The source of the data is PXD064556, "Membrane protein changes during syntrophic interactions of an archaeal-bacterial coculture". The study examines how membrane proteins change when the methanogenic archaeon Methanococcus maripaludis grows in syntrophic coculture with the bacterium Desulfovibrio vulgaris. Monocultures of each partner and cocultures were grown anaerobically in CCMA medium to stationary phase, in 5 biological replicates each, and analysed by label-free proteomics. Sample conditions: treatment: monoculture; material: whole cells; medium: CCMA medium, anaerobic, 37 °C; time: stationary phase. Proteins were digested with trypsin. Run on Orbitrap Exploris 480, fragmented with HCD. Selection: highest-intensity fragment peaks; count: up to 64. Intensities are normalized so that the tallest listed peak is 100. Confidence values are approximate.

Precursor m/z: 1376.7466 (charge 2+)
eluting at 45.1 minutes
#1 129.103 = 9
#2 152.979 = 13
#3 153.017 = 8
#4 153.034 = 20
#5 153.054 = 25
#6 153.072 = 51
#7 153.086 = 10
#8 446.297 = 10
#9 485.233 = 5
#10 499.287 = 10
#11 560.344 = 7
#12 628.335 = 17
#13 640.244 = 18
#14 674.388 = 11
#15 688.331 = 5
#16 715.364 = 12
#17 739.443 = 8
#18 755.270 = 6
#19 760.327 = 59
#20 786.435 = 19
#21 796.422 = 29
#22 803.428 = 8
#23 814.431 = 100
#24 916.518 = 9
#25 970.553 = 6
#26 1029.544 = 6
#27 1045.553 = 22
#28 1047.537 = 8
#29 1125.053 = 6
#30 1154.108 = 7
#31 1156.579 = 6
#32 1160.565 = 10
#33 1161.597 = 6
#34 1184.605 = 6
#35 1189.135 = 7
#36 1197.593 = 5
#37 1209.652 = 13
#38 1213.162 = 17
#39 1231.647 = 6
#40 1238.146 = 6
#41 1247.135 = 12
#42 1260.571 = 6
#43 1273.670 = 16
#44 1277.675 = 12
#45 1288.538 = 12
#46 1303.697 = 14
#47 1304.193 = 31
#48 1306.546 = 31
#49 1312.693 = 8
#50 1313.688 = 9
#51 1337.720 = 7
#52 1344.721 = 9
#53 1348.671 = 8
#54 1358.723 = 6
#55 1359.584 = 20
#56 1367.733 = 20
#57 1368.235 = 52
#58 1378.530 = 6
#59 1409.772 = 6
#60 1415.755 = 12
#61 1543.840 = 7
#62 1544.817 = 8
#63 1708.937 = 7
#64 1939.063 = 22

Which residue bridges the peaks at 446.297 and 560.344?
Between the peaks lies a gap of 114.047, matching asparagine (N), for which the residue mass is 114.043.

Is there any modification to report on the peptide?
No.

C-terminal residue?
It is lysine (K).

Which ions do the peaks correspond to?
- 446.297: y(4)
- 560.344: y(5)
- 674.388: y(6)
- 803.428: y(7)
- 916.518: y(8)
- 1045.553: y(9)
- 1160.565: y(10)
- 1273.670: y(11)
- 1344.721: y(12)
- 1415.755: y(13)
- 1543.840: y(14)
- 1939.063: y(18)
- 1312.693: y(25)(2+)
- 499.287: b(5)
- 628.335: b(6)
- 715.364: b(7)
- 814.431: b(8)
- 1209.652: b(12)
- 1337.720: b(13)
- 1154.108: b(22)(2+)
- 1197.593: b(23)(2+)
- 1247.135: b(24)(2+)
- 1303.697: b(25)(2+)
- 129.103: y(1)-H2O
- 1304.193: y(25)-NH3(2+)
- 796.422: b(8)-H2O
- 1238.146: b(24)-H2O(2+)
- 786.435: a(8)
- 1367.733: precursor-H2O(2+)
- 1368.235: precursor-NH3(2+)

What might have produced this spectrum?
KAEGIESVPANLKAALDELENNSVLK 99%